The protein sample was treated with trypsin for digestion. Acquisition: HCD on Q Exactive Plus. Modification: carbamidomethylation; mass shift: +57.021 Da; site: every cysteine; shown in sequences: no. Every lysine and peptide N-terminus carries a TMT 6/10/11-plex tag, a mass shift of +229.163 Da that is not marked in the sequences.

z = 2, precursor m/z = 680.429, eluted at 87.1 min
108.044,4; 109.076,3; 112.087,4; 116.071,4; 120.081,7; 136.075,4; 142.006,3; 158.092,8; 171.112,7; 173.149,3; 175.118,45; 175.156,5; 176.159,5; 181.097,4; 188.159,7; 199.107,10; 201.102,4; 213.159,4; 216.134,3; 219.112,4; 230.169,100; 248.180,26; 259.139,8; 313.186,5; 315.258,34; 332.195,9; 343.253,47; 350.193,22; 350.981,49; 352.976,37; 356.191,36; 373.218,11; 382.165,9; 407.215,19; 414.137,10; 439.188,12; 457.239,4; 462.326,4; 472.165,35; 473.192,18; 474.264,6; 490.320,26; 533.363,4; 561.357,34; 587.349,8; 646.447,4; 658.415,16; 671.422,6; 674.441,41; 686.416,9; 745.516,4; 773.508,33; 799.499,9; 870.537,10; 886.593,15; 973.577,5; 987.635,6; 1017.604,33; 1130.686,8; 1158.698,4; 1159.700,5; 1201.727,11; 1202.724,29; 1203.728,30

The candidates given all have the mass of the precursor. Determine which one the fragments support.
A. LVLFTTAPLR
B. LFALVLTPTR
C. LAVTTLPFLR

The answer is LFALVLTPTR, option B.

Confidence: 99%
Ion assignments:
- 230.169: intact tag
- 343.253: b1
- 175.118: y1
- 674.441: b4
- 356.191: y3-NH3
- 315.258: a1
- 561.357: b3
- 773.508: b5
- 1017.604: y9
- 490.320: b2
- 886.593: b6
- 373.218: y3
- 870.537: y8
- 199.107: internal TP
- 686.416: y6
- 799.499: y7
- 332.195: internal FAL
- 158.092: y1-NH3
- 259.139: y2-NH3
- 587.349: y5
- 171.112: internal TP-CO
- 120.081: imm(F)
- 987.635: b7
- 474.264: y4
- 671.422: parent-H2O++
- 646.447: a4
- 457.239: y4-NH3
- 213.159: internal LV
- 745.516: a5
- 112.087: imm(R-NH3)
- 219.112: internal FA
- 181.097: internal TP-H2O
- 462.326: a2
- 533.363: a3